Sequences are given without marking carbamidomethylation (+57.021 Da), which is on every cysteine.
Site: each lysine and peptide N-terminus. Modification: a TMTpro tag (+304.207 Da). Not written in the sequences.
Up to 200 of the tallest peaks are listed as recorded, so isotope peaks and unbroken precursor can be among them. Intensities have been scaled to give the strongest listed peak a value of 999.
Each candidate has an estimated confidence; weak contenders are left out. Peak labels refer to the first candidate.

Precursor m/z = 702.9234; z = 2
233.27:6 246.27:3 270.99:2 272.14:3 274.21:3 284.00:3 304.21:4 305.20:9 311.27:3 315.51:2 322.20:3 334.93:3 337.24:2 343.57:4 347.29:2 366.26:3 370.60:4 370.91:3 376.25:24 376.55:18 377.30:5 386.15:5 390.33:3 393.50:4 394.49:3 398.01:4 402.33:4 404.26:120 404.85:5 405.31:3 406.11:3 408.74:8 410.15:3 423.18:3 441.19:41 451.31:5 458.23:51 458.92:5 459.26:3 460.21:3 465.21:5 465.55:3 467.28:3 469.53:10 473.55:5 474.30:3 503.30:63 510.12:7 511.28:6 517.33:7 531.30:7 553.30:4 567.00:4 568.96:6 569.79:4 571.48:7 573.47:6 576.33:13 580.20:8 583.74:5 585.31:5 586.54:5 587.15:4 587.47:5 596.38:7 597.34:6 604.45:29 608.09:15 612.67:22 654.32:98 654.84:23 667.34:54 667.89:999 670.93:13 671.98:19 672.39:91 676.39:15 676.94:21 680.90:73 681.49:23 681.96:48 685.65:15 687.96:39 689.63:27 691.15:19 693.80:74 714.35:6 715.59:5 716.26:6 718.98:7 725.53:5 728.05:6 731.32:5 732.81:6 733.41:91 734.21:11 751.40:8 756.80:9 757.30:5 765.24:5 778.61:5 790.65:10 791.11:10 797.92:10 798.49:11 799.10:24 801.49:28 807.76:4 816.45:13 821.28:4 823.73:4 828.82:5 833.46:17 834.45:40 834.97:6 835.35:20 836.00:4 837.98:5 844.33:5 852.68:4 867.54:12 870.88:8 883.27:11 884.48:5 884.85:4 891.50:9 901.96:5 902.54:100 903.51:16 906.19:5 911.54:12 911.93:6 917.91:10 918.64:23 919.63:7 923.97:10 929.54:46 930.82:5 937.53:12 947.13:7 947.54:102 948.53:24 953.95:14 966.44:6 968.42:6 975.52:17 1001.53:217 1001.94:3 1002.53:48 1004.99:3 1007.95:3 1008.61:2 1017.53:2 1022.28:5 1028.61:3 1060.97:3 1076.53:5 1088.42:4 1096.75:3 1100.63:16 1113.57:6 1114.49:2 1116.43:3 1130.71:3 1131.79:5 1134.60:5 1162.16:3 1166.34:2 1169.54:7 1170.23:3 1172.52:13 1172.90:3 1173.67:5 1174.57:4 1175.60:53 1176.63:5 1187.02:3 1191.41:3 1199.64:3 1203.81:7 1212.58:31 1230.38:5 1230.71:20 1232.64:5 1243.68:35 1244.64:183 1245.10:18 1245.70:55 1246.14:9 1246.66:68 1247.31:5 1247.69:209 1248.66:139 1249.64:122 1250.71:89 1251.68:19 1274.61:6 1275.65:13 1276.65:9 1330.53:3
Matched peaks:
1001.53  y9+
404.26  b1+
947.54  b6+
902.54  y8+
654.32  y6-H2O+
672.39  y6+
733.41  b4+
693.80  precursor-H2O++
503.30  b2+
458.23  y4+
929.54  b6-H2O+
441.19  y4-NH3+
834.45  b5+
1212.58  b9-H2O+
604.45  b3+
801.49  y7+
376.25  a1+
948.53  b6+ 13C
903.51  y8+ 13C
Top candidate: VVTETLPSVR
Confidence: very strong
Other contenders: nothing close
Formula: C56[13C]7H110N14[15N]2O19 | Calculated monoisotopic mass: 1403.8309 Da | Error: +1.0 ppm | Protein match: Peptidase, M16 family (KY5_5866, A0A291QHC5) | Protein positions: 46-55 | Observed mass: 1403.832 Da | Stretches of unproven order: P7-R10

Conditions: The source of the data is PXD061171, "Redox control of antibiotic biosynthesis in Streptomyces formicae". The origin of the sample is Streptomyces formicae. Sample details: material: whole-cell biomass; medium: SFM agar; time: 5 days growth. The sample was digested using trypsin. Instrument: Orbitrap Eclipse (fragmentation by CID). Fragment m/z values are accurate only to about 0.5.